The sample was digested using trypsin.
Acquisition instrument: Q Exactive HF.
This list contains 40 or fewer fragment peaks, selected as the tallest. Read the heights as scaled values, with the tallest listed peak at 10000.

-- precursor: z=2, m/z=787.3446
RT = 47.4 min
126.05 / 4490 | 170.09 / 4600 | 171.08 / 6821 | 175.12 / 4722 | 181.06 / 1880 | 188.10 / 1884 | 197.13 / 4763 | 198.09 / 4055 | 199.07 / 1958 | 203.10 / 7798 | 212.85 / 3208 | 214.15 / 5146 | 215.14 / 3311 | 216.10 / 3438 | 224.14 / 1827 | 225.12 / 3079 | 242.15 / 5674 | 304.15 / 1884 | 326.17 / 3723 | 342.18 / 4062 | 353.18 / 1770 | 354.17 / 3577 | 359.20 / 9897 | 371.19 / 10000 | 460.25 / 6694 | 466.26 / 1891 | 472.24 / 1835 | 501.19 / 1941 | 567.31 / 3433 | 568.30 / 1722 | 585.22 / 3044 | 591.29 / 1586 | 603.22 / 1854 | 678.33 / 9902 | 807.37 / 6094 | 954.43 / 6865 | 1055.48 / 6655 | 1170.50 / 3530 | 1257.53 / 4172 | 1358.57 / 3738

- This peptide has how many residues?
  Residue count: 14.

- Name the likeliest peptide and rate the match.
  QSTSDTFESMTPSR
Assignment confidence: firm

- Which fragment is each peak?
  y1+ (175.12), y3+ (359.20), y4+ (460.25), y5+ (591.29), y6+ (678.33), y7+ (807.37), y8+ (954.43), y9+ (1055.48), y10+ (1170.50), y11+ (1257.53), y12+ (1358.57), b2+ (216.10), y3-NH3+ (342.18), b2-H2O+ (198.09), b2-NH3+ (199.07), b5-H2O+ (501.19), b6-NH3+ (603.22), a2+ (188.10)